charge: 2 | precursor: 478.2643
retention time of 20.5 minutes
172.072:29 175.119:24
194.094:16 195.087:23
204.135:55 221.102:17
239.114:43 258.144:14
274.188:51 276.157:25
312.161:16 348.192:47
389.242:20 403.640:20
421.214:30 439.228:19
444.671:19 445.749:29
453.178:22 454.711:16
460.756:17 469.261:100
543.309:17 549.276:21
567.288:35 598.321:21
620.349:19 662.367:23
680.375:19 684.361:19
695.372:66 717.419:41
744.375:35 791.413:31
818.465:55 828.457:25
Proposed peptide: HTTVQLEK
How sure: 0.99
PTMs: none
Theoretical neutral mass: 954.5134 Da
Error: +0.6 ppm
Matched intensity: 47%
Backbone bonds with an ion: 5 of 7
From protein: Cation efflux system (CzcD-like) (czcD, O67168)
Position in protein: 270-277
Stretches of unproven order: T3-V4, E7-K8
Ions assigned:
172.072:29(unassigned) 175.119:24(unassigned)
194.094:16(unassigned) 195.087:23(unassigned)
204.135:55(unassigned) 221.102:17(b2-H2O)
239.114:43(b2) 258.144:14(y2-H2O)
274.188:51(unassigned) 276.157:25(y2)
312.161:16(a3) 348.192:47(unassigned)
389.242:20(y3) 403.640:20(unassigned)
421.214:30(b4-H2O) 439.228:19(b4)
444.671:19(unassigned) 445.749:29(unassigned)
453.178:22(unassigned) 454.711:16(unassigned)
460.756:17(unassigned) 469.261:100(precursor-H2O^2)
543.309:17(unassigned) 549.276:21(b5-H2O)
567.288:35(b5) 598.321:21(unassigned)
620.349:19(unassigned) 662.367:23(b6-H2O)
680.375:19(b6) 684.361:19(unassigned)
695.372:66(unassigned) 717.419:41(y6)
744.375:35(unassigned) 791.413:31(b7-H2O)
818.465:55(y7) 828.457:25(unassigned)

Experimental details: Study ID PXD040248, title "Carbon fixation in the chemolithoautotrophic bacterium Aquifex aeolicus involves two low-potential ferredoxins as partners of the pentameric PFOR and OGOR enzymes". Sample: Aquifex aeolicus. Sample conditions: strain: VF5; material: cells; medium: SME mineral medium with thiosulfate under H2/CO2; time: late exponential phase; extract: total protein extract (5% SDS), S-Trap digestion. The proteins had been digested by trypsin. Tandem mass spectra were obtained on Q Exactive by means of HCD fragmentation.